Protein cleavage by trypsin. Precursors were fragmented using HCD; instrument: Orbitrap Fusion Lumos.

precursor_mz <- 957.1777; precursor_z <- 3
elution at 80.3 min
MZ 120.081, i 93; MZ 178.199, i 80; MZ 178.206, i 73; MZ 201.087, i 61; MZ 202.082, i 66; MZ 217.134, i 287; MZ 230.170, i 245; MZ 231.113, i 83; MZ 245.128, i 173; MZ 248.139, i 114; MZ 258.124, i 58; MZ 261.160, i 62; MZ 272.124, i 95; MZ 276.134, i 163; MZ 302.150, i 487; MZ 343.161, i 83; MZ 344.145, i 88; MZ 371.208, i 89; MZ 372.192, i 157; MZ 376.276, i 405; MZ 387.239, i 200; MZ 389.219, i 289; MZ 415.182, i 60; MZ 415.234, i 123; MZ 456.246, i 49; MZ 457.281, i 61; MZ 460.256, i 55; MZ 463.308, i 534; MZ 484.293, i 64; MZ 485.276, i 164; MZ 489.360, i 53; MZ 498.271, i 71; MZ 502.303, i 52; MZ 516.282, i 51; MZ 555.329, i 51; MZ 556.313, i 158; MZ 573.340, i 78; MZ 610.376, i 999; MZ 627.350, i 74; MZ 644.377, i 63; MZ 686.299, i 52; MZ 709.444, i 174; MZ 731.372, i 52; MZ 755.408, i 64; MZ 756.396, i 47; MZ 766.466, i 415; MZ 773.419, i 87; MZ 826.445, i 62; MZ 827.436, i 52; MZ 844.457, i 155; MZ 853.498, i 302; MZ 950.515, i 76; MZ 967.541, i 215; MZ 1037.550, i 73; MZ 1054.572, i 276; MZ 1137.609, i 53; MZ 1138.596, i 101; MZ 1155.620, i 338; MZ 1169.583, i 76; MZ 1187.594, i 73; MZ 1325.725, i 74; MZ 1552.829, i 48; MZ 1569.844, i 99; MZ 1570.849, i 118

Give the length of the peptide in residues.
25 residues.

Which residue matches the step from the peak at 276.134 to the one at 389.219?
The step is 113.085; leucine or isoleucine (L/I) has residue mass 113.084 and matches it.

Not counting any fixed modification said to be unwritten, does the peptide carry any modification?
Yes, list a TMT 6/10/11-plex tag on K25.

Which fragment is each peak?
y(1) at 376.276; y(2) at 463.308; y(3) at 610.376; y(4) at 709.444; y(5) at 766.466; y(6) at 853.498; y(7) at 967.541; y(8) at 1054.572; y(9) at 1155.620; y(11) at 1325.725; y(13) at 1569.844; b(2) at 276.134; b(3) at 389.219; b(4) at 502.303; b(5) at 573.340; b(6) at 644.377; b(7) at 773.419; b(8) at 844.457; b(11) at 1187.594; y(7)-NH3 at 950.515; y(8)-NH3 at 1037.550; y(9)-H2O at 1137.609; y(9)-NH3 at 1138.596; y(13)-NH3 at 1552.829; b(2)-H2O at 258.124; b(3)-H2O at 371.208; b(3)-NH3 at 372.192; b(4)-H2O at 484.293; b(4)-NH3 at 485.276; b(5)-H2O at 555.329; b(5)-NH3 at 556.313; b(6)-NH3 at 627.350; b(7)-H2O at 755.408; b(7)-NH3 at 756.396; b(8)-H2O at 826.445; b(8)-NH3 at 827.436; b(11)-H2O at 1169.583; a(2) at 248.139; internal-AE at 201.087; internal-SN at 202.082; internal-PF-CO at 217.134; internal-PF at 245.128; internal-FL at 261.160; internal-AAE at 272.124; internal-PFG at 302.150; internal-AAEA at 343.161; internal-IDD at 344.145; internal-AIDD at 415.182; internal-IPFG at 415.234; internal-PFGIT at 516.282; F immonium at 120.081; whole tag at 230.170; y(13) M+1 at 1570.849

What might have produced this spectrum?
1) QFLLAAEAIDDIPFGITSNSGVFSK(+229.16), 99%

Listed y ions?
y1, y2, y3, y4, y5, y6, y7, y8, y9, y11 and y13.

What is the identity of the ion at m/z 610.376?
Peak at m/z 610.376, assigned y(3): the last 3 residues (FSK), charge 1+.

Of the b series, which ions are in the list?
b2, b3, b4, b5, b6, b7, b8 and b11.